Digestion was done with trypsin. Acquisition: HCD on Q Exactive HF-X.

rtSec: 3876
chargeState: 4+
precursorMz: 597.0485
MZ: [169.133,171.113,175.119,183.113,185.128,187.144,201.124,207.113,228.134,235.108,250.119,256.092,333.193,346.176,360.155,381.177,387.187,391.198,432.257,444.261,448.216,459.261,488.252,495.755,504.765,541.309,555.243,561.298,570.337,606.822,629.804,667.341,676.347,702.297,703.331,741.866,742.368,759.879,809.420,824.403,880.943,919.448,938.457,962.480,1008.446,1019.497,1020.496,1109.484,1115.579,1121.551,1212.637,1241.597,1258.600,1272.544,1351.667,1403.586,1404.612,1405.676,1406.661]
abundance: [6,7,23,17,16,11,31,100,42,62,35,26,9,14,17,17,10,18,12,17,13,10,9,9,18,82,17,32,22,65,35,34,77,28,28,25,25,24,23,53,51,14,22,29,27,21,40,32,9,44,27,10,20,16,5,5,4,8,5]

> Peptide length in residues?
19 amino acid residues.

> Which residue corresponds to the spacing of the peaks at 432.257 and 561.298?
The step is 129.041; glutamate (E) has residue mass 129.043 and matches it.

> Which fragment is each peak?
y1 (175.119) | internal AL (185.128) | a2 (207.113) | internal LN (228.134) | b2 (235.108) | internal EKE (387.187) | internal LNY (391.198) | y3 (432.257) | y4 (561.298) | y10^2 (629.804) | y11^2 (703.331) | y12^2 (759.879) | y13^2 (824.403) | y14^2 (880.943) | y7 (919.448) | y15^2 (962.480) | y16^2 (1019.497) | y8 (1020.496) | y9 (1121.551) | y10 (1258.600) | y11 (1405.676)

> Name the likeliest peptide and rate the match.
YALNYLELFHTTTEQEKER
Confidence: near certain, 99%
Other possibilities: none found